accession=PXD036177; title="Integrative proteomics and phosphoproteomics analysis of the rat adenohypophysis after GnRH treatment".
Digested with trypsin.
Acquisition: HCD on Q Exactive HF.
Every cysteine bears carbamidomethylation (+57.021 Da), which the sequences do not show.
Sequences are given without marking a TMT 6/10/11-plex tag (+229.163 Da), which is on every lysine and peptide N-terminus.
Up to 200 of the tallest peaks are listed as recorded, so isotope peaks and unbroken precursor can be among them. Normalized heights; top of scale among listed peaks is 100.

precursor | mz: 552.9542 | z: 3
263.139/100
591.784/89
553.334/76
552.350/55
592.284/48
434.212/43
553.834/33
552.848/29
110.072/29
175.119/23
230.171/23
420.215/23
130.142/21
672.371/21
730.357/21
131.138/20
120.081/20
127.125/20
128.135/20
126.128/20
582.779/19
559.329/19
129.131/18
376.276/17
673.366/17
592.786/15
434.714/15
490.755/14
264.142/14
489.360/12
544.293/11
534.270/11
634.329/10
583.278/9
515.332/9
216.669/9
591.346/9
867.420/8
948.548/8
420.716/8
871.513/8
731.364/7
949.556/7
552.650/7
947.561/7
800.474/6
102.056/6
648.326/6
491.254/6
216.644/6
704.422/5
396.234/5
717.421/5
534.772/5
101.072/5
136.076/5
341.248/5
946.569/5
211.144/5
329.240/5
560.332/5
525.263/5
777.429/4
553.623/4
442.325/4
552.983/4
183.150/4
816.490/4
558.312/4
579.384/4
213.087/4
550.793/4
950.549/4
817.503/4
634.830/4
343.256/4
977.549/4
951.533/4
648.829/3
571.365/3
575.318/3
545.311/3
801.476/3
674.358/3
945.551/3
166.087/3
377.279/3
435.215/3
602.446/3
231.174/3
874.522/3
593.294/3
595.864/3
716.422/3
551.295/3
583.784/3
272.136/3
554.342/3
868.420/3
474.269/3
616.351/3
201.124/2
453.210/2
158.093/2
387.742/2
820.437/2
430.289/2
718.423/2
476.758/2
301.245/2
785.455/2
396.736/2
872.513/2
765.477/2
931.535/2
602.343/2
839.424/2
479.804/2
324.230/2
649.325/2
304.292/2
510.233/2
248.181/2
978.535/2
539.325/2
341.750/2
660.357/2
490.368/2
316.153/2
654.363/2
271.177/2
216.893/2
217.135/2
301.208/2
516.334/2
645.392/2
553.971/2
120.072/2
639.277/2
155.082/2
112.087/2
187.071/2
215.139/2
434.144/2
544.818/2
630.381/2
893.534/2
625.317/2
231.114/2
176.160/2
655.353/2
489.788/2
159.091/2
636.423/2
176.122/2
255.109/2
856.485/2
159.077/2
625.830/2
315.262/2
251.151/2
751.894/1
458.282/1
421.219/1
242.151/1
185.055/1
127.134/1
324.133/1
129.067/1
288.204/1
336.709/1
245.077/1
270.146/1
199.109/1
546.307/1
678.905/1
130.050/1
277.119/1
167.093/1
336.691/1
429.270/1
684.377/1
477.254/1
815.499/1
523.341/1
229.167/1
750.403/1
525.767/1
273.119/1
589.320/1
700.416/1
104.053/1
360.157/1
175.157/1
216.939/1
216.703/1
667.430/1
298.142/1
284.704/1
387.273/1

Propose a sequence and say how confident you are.
AQDEGHLSDIVPF
Posterior probability: 0.99
Alternative assignments: none

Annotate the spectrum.
166.087 y(1) +F, 263.139 y(2) +P, 301.208 b(1) +A, 429.270 b(2) +Q, 544.293 b(3) +D, 730.357 b(5) +EG, 867.420 b(6) +H, 434.212 b(6)++, 490.755 b(7)++ +L, 534.270 b(8)++ +S, 591.784 b(9)++ +D, 648.326 b(10)++ +I, 525.263 b(8)-H2O++, 582.779 b(9)-H2O++, 839.424 a(6), 159.077 internal EG-CO, 187.071 internal EG, 201.124 internal LS, 245.077 internal DE, 251.151 internal HL, 298.142 internal LSD-H2O, 316.153 internal LSD, 324.133 internal EGH, 453.210 internal HLSD, 101.072 imm(Q), 102.056 imm(E), 110.072 imm(H), 120.081 imm(F), 230.171 cleaved tag, 126.128 tag reporter, 127.125 tag reporter, 127.134 tag reporter, 128.135 tag reporter, 129.131 tag reporter, 130.142 tag reporter, 131.138 tag reporter, 231.174 cleaved tag M+1, 264.142 y(2) M+1, 434.714 b(6)++ M+1, 435.215 b(6)++ M+2, 491.254 b(7)++ M+1, 525.767 b(8)-H2O++ M+1, 534.772 b(8)++ M+1, 583.278 b(9)-H2O++ M+1, 583.784 b(9)-H2O++ M+2, 592.284 b(9)++ M+1, 592.786 b(9)++ M+2, 648.829 b(10)++ M+1, 649.325 b(10)++ M+2, 731.364 b(5) M+1, 868.420 b(6) M+1

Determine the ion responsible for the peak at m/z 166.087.
It is y(1) at m/z 166.087: the last residue (F), charge 1+.

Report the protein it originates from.
Trifunctional enzyme subunit beta, mitochondrial (Hadhb, Q60587), residues 256 to 268.

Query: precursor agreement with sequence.
+3.0 ppm, based on a calculated m/z of 552.9525.

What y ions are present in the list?
y1 and y2.